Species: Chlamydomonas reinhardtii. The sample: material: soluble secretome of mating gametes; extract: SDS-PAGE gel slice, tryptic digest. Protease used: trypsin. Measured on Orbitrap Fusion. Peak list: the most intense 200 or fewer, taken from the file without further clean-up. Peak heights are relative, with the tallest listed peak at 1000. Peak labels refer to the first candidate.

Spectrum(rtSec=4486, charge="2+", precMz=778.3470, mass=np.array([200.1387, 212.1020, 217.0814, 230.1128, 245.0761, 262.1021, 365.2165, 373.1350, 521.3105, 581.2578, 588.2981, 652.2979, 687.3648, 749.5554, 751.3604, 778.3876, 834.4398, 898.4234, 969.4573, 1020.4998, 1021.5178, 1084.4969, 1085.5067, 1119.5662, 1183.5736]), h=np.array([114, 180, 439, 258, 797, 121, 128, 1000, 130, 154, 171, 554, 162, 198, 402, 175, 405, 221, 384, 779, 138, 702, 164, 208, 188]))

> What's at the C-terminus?
Lysine, symbol K.

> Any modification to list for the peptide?
Yes. Modification entry: oxidation on M11.

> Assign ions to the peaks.
y5 at 581.2578 | y6 +A at 652.2979 | y7 +V at 751.3604 | y8 +F at 898.4234 | y9 +A at 969.4573 | y10 +D at 1084.4969 | y11 +V at 1183.5736 | b2 +DE at 245.0761 | b3 +Q at 373.1350 | y6-CH4SO at 588.2981 | y7-CH4SO at 687.3648 | y10-CH4SO at 1020.4998 | y11-CH4SO at 1119.5662 | a2 at 217.0814 | y10 13C at 1085.5067

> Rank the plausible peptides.
DEQVDAFVAAM[Oxidation]SEK
Match probability: 99%